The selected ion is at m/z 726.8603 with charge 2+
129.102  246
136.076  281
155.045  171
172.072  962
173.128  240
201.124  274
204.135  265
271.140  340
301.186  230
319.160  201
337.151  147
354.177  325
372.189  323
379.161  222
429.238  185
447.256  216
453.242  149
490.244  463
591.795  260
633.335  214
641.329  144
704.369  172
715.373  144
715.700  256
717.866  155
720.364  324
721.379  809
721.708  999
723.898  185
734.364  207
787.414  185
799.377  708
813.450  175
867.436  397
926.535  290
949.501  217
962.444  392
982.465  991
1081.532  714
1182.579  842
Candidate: GNVTVDFSWKDGK
Estimated probability: 0.99
Next best: n/a
Formula: C65H97N17O21; Calculated monoisotopic mass: 1451.7045 Da; Intensity explained: 54%; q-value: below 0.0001; From protein: Glycosyl hydrolase (Amuc_1120, B2UR61); Taxon: Akkermansia muciniphila
Annotated peaks: y1-H2O = 129.10; b2-NH3 = 155.05; b2 = 172.07; int(VT-CO) = 173.13; int(VT) = 201.12; y2 = 204.14; b3 = 271.14; y3 = 319.16; b4-H2O = 354.18; b4 = 372.19; y4 = 447.26; b5-H2O = 453.24; y10^2+ = 591.80; y5 = 633.34; y11^2+ = 641.33; y6 = 720.36; y7 = 867.44; y8 = 982.47; y9 = 1081.53; y10 = 1182.58
Probable second peptide in the scan: NTYIYPPDPSMR, 2+, precursor 727.34. Ions: b3 = 379.16; y4 = 490.24; y7 = 799.38; y8 = 962.44

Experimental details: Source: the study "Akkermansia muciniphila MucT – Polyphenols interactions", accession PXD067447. Taxon: Akkermansia muciniphila ATCC BAA-835. Experimental condition: strain: MucT (ATCC BAA-835); material: cells; medium: basal medium; treatment: vehicle control; time: 21 h. The proteins were cleaved with trypsin. Setup: Orbitrap Exploris 480, HCD.